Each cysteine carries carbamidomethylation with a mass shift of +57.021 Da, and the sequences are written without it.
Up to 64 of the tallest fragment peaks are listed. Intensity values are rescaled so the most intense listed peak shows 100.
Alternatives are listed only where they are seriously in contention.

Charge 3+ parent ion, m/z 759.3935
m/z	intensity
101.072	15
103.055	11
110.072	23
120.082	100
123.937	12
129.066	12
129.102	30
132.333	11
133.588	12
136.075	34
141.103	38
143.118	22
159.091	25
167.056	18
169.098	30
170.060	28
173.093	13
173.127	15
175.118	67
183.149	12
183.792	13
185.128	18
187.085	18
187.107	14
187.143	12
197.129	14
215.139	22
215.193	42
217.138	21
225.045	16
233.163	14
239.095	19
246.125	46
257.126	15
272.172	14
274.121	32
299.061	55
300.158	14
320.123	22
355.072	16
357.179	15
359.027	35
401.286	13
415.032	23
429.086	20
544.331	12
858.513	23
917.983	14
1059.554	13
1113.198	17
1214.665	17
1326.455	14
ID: SWPAPSGEHIDQISAALDLLR 0.90
Calculated mass: 2275.1597 Da | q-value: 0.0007 | Organism: Mycobacterium tuberculosis | Measured neutral mass: 2275.159 Da | Residues whose order the peaks leave open: S1-W2, P3-A4, P5-I10, D11-I13, S14-D18
Fragment annotation:
101.072	15	imm. Q
103.055	11	?
110.072	23	imm. H
120.082	100	?
123.937	12	?
129.066	12	?
129.102	30	?
132.333	11	?
133.588	12	?
136.075	34	?
141.103	38	?
143.118	22	?
159.091	25	imm. W
167.056	18	?
169.098	30	?
170.060	28	?
173.093	13	?
173.127	15	?
175.118	67	y1
183.149	12	?
183.792	13	?
185.128	18	?
187.085	18	?
187.107	14	?
187.143	12	?
197.129	14	?
215.139	22	?
215.193	42	?
217.138	21	?
225.045	16	?
233.163	14	?
239.095	19	?
246.125	46	a2
257.126	15	?
272.172	14	?
274.121	32	b2
299.061	55	?
300.158	14	?
320.123	22	?
355.072	16	?
357.179	15	internal IDQ
359.027	35	?
401.286	13	y3
415.032	23	?
429.086	20	?
544.331	12	?
858.513	23	y8
917.983	14	y17²⁺
1059.554	13	?
1113.198	17	?
1214.665	17	y11
1326.455	14	?

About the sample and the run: The sample is from Mycobacterium tuberculosis. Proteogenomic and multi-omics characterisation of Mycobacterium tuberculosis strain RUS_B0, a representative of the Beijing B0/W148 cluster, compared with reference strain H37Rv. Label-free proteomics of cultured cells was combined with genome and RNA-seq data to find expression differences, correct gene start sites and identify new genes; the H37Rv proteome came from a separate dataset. Recorded for this sample: material: cells; medium: Middlebrook 7H9 with OADC; extract: whole-cell lysate, in-gel trypsin digest. Proteins were proteolysed with trypsin. Run on Q Exactive.